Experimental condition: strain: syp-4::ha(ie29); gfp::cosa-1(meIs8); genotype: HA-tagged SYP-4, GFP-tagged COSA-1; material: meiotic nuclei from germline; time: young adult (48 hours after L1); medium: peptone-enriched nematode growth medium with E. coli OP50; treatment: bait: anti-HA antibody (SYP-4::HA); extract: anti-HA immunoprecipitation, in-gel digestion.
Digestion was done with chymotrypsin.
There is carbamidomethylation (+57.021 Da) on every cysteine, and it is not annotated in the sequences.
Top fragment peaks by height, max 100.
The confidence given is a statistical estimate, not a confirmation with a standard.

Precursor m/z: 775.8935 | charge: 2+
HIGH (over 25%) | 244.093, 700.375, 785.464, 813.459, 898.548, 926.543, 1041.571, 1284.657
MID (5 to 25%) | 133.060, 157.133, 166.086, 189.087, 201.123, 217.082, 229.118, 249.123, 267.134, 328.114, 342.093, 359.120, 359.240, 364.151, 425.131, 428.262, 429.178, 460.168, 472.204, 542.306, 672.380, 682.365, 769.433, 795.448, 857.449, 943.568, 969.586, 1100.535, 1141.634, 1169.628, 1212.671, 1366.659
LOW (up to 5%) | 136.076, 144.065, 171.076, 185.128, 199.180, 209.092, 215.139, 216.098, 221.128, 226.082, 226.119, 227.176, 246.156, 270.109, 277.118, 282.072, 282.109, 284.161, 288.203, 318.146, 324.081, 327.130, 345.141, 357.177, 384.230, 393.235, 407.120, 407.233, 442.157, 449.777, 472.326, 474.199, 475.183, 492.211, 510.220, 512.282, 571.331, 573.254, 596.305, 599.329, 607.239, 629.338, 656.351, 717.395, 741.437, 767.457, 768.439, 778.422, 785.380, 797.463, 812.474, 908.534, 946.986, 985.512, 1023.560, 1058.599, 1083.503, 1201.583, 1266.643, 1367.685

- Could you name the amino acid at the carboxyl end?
  Phenylalanine, symbol F.

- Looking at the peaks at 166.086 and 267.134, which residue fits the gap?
  The match is threonine (T): gap 101.048, residue mass 101.048.

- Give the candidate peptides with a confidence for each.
  AISRNGTLLDQDTF (firm)

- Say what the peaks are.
  157.133 [a2]; 166.086 [y1]; 185.128 [b2]; 189.087 [int(DT-CO)]; 199.180 [int(LL-CO)]; 201.123 [int(IS)]; 215.139 [int(TL)]; 216.098 [int(DQ-CO)]; 217.082 [int(DT)]; 227.176 [int(LL)]; 229.118 [int(LD)]; 244.093 [int(DQ)]; 249.123 [y2-H2O]; 267.134 [y2]; 327.130 [int(QDT-H2O)]; 345.141 [int(QDT)]; 357.177 [int(LDQ)]; 359.120 [int(DQD)]; 364.151 [y3-H2O]; 407.233 [b8++]; 428.262 [b4]; 460.168 [int(DQDT)]; 472.204 [int(LDQD)]; 492.211 [y4-H2O]; 510.220 [y4]; 512.282 [b10-H2O++]; 542.306 [b5]; 571.331 [a6]; 599.329 [b6]; 607.239 [y5-H2O]; 672.380 [a7]; 682.365 [b7-H2O]; 700.375 [b7]; 785.464 [a8]; 795.448 [b8-H2O]; 813.459 [b8]; 898.548 [a9]; 908.534 [b9-H2O]; 926.543 [b9]; 1023.560 [b10-H2O]; 1041.571 [b10]; 1141.634 [a11]; 1169.628 [b11]; 1266.643 [b12-H2O]; 1284.657 [b12]; 1366.659 [y12]; 1367.685 [b13-H2O]